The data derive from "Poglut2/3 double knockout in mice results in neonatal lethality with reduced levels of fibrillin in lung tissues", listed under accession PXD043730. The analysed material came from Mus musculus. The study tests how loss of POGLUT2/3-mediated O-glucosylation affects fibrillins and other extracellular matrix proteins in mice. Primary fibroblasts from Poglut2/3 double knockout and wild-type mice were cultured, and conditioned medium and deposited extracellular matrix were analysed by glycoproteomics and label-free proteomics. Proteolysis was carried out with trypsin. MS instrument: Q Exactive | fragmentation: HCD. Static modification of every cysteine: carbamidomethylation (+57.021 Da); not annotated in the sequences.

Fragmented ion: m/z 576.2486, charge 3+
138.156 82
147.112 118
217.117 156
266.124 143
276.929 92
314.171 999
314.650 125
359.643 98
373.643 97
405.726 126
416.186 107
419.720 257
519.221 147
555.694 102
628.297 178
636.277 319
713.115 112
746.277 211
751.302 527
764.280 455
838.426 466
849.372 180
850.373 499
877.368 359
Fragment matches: 751.302 y6, 850.373 y7, 764.280 b6, 877.368 b7, 636.277 y5, 746.277 b6-18, 849.372 a7, 147.112 y1, 373.643 b6-18^2
Best candidate: CRCEGTIVDCSNQK [high]
Modified residues: only the fixed ones; Molecular formula: C65H111N23O26S3; Calculated mass: 1725.7233 Da; Share of listed intensity explained: 46%; Cleavages seen: 5 of 13; Protein: Slit homolog 3 protein (Slit3, Q9WVB4); Location: 509-522